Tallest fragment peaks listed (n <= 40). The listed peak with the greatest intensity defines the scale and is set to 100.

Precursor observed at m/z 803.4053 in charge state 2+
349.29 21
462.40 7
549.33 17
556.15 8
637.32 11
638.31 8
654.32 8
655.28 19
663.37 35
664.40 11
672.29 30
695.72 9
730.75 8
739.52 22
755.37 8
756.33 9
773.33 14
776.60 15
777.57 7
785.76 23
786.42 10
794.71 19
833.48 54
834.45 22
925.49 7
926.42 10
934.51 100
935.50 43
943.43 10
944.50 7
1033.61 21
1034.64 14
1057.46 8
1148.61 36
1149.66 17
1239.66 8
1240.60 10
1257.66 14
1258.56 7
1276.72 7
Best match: GASNQDVTGLNSITTK, 99%
Modified residues: none
Chemical formula: C65H112N20O27
Calculated mass: 1604.8006 Da
Precursor error: -2.8 ppm
Backbone bonds with an ion: 11 of 15
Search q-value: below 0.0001
Observed mass: 1604.796 Da
Ion assignments:
- 349.29: y_3
- 462.40: y_4
- 549.33: y_5
- 663.37: y_6
- 776.60: y_7
- 833.48: y_8
- 934.51: y_9
- 1033.61: y_10
- 1148.61: y_11
- 1276.72: y_12
- 739.52: y_14++
- 672.29: b_7
- 773.33: b_8
- 943.43: b_10
- 1057.46: b_11
- 1257.66: b_13
- 556.15: b_6-NH3
- 654.32: b_7-H2O
- 655.28: b_7-NH3
- 755.37: b_8-H2O
- 756.33: b_8-NH3
- 925.49: b_10-H2O
- 926.42: b_10-NH3
- 1239.66: b_13-H2O
- 1240.60: b_13-NH3
- 794.71: p-H2O++
- 664.40: y_6 isotope
- 777.57: y_7 isotope
- 834.45: y_8 isotope
- 935.50: y_9 isotope
- 944.50: b_10 isotope
- 1034.64: y_10 isotope
- 1149.66: y_11 isotope
- 1258.56: b_13 isotope

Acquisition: The study covers Bathymodiolus thermophilus and Bathymodiolus azoricus. Cleavage enzyme: trypsin. Fragment tolerance: 0.5 m/z.